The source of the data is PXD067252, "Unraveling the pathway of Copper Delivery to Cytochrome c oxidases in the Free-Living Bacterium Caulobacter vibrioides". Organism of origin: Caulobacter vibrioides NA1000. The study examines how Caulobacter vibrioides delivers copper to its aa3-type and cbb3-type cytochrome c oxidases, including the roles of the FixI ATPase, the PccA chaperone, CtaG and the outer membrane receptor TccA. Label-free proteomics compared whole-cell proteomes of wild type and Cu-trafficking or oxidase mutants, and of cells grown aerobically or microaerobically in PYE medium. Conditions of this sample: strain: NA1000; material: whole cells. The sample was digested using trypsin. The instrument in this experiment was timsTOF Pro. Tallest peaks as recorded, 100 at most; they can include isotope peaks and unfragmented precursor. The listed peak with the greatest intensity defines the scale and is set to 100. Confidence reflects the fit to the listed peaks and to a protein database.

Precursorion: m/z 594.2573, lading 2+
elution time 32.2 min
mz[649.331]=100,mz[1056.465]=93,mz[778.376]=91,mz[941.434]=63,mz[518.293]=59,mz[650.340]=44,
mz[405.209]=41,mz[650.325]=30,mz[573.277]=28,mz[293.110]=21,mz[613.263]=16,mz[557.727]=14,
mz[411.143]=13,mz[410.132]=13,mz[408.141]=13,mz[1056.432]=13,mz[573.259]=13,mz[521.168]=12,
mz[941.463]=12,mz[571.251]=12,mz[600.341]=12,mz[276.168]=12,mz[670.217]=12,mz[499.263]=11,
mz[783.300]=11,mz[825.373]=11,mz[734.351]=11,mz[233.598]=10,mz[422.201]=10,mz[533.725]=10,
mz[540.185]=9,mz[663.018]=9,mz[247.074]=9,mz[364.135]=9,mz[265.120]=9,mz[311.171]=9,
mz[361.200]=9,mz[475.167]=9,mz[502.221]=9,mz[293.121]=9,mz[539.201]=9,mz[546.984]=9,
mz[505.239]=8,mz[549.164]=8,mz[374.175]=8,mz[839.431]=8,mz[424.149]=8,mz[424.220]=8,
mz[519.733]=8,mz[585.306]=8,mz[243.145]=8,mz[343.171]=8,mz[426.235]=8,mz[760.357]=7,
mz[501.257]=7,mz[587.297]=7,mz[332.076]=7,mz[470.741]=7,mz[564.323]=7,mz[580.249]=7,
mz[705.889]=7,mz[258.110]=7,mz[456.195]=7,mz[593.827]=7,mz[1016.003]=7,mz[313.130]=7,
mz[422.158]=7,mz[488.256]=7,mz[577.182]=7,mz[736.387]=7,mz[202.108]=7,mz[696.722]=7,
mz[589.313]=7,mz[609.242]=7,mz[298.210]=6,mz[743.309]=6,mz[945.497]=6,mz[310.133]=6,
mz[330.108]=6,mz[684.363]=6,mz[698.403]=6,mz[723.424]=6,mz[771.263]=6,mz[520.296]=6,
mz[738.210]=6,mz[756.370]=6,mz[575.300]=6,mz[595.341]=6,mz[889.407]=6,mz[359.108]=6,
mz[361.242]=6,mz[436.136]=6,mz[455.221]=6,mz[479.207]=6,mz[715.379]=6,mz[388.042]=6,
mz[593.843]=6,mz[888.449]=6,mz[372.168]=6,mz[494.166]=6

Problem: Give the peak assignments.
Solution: 276.168 y2, 405.209 y3, 518.293 y4, 649.331 y5, 778.376 y6, 941.434 y7, 1056.465 y8, 247.074 b2, 410.132 b3, 670.217 b5, 783.300 b6, 760.357 y6-H2O, 519.733 y8-H2O++, 521.168 b4-H2O, 265.120 internal-YE-CO, 293.110 internal-YE, 374.175 internal-EML, 408.141 internal-DYE, 650.340 y5 13C

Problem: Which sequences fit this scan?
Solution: MDYEMLETR - 99%

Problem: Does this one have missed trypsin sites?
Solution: It has none.